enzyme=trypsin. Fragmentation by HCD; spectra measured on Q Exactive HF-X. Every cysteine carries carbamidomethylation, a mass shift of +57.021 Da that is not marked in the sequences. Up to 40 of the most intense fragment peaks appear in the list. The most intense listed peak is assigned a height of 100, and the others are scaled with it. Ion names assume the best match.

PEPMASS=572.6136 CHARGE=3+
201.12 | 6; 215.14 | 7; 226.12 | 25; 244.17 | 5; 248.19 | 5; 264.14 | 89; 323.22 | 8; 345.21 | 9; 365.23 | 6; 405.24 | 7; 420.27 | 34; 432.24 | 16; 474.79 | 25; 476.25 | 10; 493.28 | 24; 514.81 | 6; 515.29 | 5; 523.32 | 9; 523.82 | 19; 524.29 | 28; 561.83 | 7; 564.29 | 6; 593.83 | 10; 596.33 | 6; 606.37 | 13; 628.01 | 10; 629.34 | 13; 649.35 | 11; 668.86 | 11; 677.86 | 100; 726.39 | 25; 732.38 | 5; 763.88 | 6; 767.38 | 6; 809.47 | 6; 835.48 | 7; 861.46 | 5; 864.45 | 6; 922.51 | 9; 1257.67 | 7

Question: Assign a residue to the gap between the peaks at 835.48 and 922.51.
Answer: Spacing 87.03 -> serine (S), residue mass 87.03.

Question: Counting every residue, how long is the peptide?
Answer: 16 residues long.

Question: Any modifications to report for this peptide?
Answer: Yes, modified as follows: phosphorylation on S1 and a heavy SILAC label on R16.

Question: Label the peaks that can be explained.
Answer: y3 +PSR[Label:13C(6)] 365.23; y5 +GA 493.28; y6 +L 606.37; y8 +TQ 835.48; y9 +S 922.51; y12 +PTH 1257.67; y12 2+ 629.34; y13 2+ +P 677.86; y14 2+ +P 726.39; y5-NH3 476.25; y13-H2O 2+ 668.86; b3-H3PO4 264.14; int. GAP 226.12

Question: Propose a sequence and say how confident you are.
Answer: S[Phospho]PPPPTHSTQLGAPSR[Label:13C(6)] (high, 99%)

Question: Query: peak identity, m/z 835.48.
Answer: The peak at m/z 835.48 is y8: the last 8 residues (TQLGAPSR), charge 1+.

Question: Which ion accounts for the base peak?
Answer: It is y13 2+ at m/z 677.86: the last 13 residues (PPTHSTQLGAPSR), charge 2+.

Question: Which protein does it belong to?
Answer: Myocyte-specific enhancer factor 2D (MEF2D, Q14814), residues 251 to 266.